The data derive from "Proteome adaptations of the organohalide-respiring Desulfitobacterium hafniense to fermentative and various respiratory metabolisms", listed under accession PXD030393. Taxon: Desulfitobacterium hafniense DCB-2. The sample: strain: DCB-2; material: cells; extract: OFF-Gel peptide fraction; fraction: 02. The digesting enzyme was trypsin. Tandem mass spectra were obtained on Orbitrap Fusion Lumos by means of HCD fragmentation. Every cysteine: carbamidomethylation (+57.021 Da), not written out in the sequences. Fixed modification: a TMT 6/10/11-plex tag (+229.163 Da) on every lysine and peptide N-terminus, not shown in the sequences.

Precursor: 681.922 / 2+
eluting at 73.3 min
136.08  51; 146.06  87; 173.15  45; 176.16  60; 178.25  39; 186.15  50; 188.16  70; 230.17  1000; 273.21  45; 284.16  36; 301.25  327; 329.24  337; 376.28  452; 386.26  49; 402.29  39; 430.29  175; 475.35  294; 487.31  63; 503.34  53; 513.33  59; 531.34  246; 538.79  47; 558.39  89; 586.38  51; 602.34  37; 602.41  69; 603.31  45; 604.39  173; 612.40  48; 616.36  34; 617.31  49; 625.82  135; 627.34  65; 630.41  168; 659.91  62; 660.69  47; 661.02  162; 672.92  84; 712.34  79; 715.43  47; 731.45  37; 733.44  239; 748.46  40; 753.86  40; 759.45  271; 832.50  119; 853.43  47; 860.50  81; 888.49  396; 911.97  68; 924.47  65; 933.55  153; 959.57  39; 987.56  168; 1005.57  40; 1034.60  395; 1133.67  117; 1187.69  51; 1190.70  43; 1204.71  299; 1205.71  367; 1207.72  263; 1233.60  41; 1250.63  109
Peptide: VTTVEEVK (0.99)
Modifications: only the fixed ones; Chemical formula: C55[13C]8H109N11[15N]2O19; Explained intensity: 65%; Bond coverage: 7 of 7; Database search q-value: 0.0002; From protein: XkdN-like protein (Dhaf_4806, B8FZ49); Organism: Desulfitobacterium hafniense
Identified fragments: 376.28 (y1); 475.35 (y2); 604.39 (y3); 733.44 (y4); 832.50 (y5); 933.55 (y6); 1034.60 (y7); 329.24 (b1); 430.29 (b2); 531.34 (b3); 630.41 (b4); 759.45 (b5); 888.49 (b6); 987.56 (b7); 586.38 (y3-H2O); 715.43 (y4-H2O); 513.33 (b3-H2O); 612.40 (b4-H2O); 301.25 (a1); 402.29 (a2); 503.34 (a3); 602.41 (a4); 731.45 (a5); 860.50 (a6); 959.57 (a7); 672.92 (parent-H2O^2); 230.17 (tag ion)